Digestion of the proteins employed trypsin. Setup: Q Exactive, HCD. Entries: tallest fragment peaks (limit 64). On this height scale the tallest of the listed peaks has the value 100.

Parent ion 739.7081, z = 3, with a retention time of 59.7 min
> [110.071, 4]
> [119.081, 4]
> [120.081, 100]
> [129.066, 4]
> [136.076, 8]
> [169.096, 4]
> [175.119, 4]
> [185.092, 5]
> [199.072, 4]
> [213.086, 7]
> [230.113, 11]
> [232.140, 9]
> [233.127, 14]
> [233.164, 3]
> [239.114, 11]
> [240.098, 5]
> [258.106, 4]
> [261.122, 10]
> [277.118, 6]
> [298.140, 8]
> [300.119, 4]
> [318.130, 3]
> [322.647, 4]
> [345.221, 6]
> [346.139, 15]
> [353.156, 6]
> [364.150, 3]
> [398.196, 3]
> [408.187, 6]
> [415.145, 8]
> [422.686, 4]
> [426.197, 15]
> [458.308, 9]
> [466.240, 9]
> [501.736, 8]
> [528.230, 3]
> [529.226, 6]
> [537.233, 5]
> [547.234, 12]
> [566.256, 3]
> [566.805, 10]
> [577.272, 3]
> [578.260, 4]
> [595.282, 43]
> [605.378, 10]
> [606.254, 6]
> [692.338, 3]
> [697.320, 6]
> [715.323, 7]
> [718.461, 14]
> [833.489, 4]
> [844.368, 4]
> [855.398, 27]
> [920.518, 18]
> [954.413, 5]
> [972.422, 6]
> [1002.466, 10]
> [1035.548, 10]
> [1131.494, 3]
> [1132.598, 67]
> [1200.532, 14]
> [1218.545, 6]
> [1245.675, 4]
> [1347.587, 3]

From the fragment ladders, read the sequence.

The precursor appears at m/z 739.7081 with charge 3+; its neutral mass is 2216.102 Da.

y ions, from the C-terminus, starting at water plus a proton (19.018):
y1 175.119: +156.101 = R
y2 232.140: +57.021 = G
y3 345.221: +113.081 = L/I
y4 458.308: +113.087 = L/I
y5 605.378: +147.070 = F
y6 718.461: +113.083 = L/I
y7 833.489: +115.028 = D
y8 920.518: +87.029 = S
y9 1035.548: +115.030 = D
y10 1132.598: +97.050 = P
y11 1245.675: +113.077 = L/I
What remains between the final y ion and the whole peptide (MH+)? 971.43 = residues left unassigned

Stepping through the b ions from the N-terminus, beginning from a proton (1.007):
b2 230.113: +229.106 = a mass that would fit Q + T
b ion 547.234: +317.121 = a mass that would fit M + W
b ion 715.323: +168.089 = a mass that would fit A + P
b ion 844.368: +129.045 = E
b ion 972.422: +128.054 = Q

Reading, N- to C-terminus: (229.106 Da)(317.121 Da)(168.089 Da)EQLPDSDLFLLGR (unresolved stretches are given as masses). Read L as L or I.

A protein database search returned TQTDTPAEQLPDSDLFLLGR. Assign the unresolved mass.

- TQ: calculated 229.106, observed 229.106
- TDT: calculated 317.122, observed 317.121
- PA: calculated 168.090, observed 168.089
Total: 2216.096 Da calculated, 2216.102 Da from the precursor.

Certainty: 0.99
Interpreted peaks:
ion	m/z
immonium F	120.081
PA internal	169.096
y(1)	175.119
b(2)-NH3	213.086
b(2)	230.113
y(2)	232.140
EQ-H2O internal	240.098
EQ internal	258.106
PAE internal	298.140
PDS internal	300.119
TDT internal	318.130
y(3)	345.221
PDSD internal	415.145
PAEQ internal	426.197
y(4)	458.308
PDSDL internal	528.230
b(5)-H2O	529.226
b(5)	547.234
y(10)^2	566.805
y(5)	605.378
b(7)-H2O	697.320
b(7)	715.323
y(6)	718.461
y(7)	833.489
b(8)	844.368
y(8)	920.518
b(9)-H2O	954.413
b(9)	972.422
y(9)	1035.548
y(10)	1132.598
y(11)	1245.675